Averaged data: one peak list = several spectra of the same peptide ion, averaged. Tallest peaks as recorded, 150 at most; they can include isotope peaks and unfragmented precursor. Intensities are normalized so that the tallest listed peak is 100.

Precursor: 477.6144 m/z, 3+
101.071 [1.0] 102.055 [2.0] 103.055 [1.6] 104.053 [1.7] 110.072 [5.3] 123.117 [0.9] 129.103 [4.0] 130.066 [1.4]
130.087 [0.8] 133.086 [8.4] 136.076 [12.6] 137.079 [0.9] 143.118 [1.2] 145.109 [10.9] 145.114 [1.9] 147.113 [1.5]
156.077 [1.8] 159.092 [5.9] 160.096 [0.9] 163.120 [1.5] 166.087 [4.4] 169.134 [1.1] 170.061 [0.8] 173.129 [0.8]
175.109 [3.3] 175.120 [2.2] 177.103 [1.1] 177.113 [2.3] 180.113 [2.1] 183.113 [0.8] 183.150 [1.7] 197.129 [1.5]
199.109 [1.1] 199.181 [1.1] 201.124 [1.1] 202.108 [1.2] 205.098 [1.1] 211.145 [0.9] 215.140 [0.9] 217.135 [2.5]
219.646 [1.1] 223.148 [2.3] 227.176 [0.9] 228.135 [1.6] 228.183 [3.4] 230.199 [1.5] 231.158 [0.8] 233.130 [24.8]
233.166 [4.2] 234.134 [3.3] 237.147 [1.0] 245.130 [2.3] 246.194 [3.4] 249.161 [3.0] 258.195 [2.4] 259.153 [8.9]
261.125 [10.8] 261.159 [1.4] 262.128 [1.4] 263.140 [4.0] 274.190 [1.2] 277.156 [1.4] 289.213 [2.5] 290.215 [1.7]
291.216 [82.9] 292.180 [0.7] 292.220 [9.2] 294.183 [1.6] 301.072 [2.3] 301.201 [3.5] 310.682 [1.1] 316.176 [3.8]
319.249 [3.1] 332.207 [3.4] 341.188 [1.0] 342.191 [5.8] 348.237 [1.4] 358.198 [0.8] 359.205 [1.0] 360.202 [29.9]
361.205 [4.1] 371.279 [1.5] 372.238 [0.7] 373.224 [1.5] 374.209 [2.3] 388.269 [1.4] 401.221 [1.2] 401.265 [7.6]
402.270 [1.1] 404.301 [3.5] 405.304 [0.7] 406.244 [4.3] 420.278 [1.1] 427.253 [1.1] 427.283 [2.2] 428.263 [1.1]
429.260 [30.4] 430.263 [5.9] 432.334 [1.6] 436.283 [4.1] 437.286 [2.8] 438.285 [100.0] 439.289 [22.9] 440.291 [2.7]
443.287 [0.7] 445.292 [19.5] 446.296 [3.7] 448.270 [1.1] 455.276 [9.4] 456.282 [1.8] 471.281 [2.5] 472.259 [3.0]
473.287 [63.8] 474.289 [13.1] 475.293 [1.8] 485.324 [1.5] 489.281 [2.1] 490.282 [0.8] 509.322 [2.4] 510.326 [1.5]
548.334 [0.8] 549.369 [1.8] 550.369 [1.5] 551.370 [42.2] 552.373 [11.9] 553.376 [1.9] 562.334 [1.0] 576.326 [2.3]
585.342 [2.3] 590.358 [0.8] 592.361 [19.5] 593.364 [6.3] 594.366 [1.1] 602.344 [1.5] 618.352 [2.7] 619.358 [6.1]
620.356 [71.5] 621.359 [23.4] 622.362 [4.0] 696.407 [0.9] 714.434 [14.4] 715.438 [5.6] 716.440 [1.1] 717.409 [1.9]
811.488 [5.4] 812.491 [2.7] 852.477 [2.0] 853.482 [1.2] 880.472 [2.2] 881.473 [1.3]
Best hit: (itraq4)-NTLFPYLFK(itraq4)
Conf.: confident, 99%
PTMs: an iTRAQ 4-plex tag on the N-terminus and an iTRAQ 4-plex tag on K9
Elemental formula: C66[13C]6H107N13[15N]2O15
Backbone bonds with an ion: 8 of 8
Order not fixed by the main ion series: none
Fragment annotation:
mz,ion
291.22,y1
438.29,y2
219.65,y2++
551.37,y3
714.43,y4
811.49,y5
406.24,y5++
259.15,b1
360.20,b2
473.29,b3
620.36,b4
717.41,b5
880.47,b6
274.19,y1-NH3
420.28,y2-H2O
342.19,b2-H2O
455.28,b3-H2O
602.34,b4-H2O
231.16,a1
332.21,a2
445.29,a3
592.36,a4
852.48,a6
197.13,TL-H2O internal
215.14,TL internal
217.14,FP-CO internal
233.13,PY-CO internal
233.17,LF-CO internal
245.13,FP internal
249.16,YL-CO internal
261.13,PY internal
261.16,LF internal
277.16,YL internal
374.21,PYL internal
136.08,immonium Y
145.11,intact tag
137.08,immonium Y M+1
234.13,PY-CO internal M+1
262.13,PY internal M+1
292.22,y1 M+1
361.21,b2 M+1
439.29,y2 M+1
440.29,y2 M+2
446.30,a3 M+1
456.28,b3-H2O M+1
474.29,b3 M+1
475.29,b3 M+2
552.37,y3 M+1
553.38,y3 M+2
593.36,a4 M+1
594.37,a4 M+2
621.36,b4 M+1
622.36,b4 M+2
715.44,y4 M+1
716.44,y4 M+2
812.49,y5 M+1
853.48,a6 M+1
881.47,b6 M+1

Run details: Material from Plasmodium falciparum was analysed. Fragmentation by HCD.